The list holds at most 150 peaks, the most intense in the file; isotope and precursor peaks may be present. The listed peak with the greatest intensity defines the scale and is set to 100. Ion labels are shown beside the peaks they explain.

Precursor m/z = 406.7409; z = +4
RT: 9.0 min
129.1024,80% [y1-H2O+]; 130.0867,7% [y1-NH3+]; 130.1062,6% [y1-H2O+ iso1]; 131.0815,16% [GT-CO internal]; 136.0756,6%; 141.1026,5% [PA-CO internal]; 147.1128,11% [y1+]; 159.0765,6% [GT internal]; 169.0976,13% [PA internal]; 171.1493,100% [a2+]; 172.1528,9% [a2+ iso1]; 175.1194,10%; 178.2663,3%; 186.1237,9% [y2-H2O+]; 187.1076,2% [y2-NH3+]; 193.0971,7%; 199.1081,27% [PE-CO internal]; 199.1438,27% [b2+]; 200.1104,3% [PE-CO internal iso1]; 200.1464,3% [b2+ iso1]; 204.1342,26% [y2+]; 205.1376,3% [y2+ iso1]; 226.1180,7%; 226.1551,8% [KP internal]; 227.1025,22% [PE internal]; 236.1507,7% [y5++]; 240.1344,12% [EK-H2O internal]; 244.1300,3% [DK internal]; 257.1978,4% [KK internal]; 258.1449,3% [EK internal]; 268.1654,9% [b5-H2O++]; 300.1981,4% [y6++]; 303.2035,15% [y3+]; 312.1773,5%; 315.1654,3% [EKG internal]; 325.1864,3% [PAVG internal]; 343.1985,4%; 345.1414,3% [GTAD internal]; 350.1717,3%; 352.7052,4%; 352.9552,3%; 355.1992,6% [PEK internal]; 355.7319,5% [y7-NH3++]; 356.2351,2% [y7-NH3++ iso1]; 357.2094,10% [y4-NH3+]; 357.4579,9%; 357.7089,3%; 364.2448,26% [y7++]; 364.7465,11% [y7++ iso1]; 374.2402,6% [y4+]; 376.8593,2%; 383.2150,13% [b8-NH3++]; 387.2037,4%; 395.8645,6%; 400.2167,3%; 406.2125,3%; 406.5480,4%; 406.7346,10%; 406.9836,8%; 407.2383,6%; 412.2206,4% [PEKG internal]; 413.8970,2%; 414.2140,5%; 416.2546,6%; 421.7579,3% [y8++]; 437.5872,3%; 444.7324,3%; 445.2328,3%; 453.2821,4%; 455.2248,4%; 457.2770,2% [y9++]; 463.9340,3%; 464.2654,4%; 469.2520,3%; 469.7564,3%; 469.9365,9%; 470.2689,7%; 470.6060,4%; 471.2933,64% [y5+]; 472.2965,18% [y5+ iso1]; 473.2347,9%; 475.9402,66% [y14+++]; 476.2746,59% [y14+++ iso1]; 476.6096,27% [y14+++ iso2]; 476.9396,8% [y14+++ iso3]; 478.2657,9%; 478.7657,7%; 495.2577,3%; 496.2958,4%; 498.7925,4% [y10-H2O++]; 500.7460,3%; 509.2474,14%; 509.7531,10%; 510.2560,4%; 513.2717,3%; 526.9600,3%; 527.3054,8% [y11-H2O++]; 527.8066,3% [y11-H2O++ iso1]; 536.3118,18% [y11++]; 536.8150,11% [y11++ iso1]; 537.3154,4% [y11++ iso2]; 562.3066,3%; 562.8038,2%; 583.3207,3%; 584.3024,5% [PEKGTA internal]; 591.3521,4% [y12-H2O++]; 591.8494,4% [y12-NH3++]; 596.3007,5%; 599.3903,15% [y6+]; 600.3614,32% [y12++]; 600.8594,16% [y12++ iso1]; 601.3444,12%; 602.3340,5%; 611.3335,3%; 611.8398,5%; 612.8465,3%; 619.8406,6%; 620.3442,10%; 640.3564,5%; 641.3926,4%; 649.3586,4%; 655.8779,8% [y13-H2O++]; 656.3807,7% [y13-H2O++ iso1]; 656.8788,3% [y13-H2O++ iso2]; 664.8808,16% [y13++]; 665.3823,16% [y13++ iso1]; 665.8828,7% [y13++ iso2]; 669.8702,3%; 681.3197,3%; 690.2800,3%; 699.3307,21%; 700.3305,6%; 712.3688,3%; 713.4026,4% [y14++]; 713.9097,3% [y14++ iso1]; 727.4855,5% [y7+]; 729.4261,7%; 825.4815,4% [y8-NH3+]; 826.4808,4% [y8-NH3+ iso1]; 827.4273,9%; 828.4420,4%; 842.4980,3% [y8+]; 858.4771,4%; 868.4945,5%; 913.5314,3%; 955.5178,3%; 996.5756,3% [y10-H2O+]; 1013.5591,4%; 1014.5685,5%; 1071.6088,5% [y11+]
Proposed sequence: VVPEKGTADKKPAVGK
Certainty: 99%
Runners-up: -
Modifications: none
Molecular formula: C72H126N20O22
Calculated monoisotopic mass: 1622.9356 Da
Mass error: -0.7 ppm
Taxon: Mus musculus
Measured neutral mass: 1622.934 Da
Residues whose order the peaks leave open: G6-T7

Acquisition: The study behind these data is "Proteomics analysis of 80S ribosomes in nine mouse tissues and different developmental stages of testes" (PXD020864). Sample from Mus musculus. Enzymatic digestion was performed using trypsin. The measurements used Orbitrap Fusion Lumos as the mass spectrometer and HCD for fragmentation.